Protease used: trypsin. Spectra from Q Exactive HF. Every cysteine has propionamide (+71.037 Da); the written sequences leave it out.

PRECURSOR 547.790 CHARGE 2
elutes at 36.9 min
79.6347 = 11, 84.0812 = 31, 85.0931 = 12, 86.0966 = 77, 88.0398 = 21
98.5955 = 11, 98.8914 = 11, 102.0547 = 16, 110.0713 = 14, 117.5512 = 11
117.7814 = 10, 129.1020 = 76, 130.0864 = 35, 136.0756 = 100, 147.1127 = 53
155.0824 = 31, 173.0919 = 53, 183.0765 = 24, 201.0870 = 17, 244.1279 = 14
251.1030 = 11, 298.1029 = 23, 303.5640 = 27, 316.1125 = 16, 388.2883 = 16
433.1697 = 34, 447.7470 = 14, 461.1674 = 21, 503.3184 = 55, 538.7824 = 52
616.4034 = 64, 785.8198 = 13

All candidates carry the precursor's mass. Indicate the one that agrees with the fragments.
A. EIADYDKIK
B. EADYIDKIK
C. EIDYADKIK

Choice B (EADYIDKIK). b and y ions matched to peaks: 3 for A, 7 for B and 3 for C.

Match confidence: 99%
Peak identities:
K-NH3 immonium: 84.0812
L/I immonium: 86.0966
D immonium: 88.0398
a1: 102.0547
y1-H2O: 129.1020
y1-NH3: 130.0864
Y immonium: 136.0756
y1: 147.1127
a2: 173.0919
b2-H2O: 183.0765
b2: 201.0870
internal DK: 244.1279
b3-H2O: 298.1029
b3: 316.1125
y3: 388.2883
y7 2+: 447.7470
b4-H2O: 461.1674
y4: 503.3184
precursor-H2O 2+: 538.7824
y5: 616.4034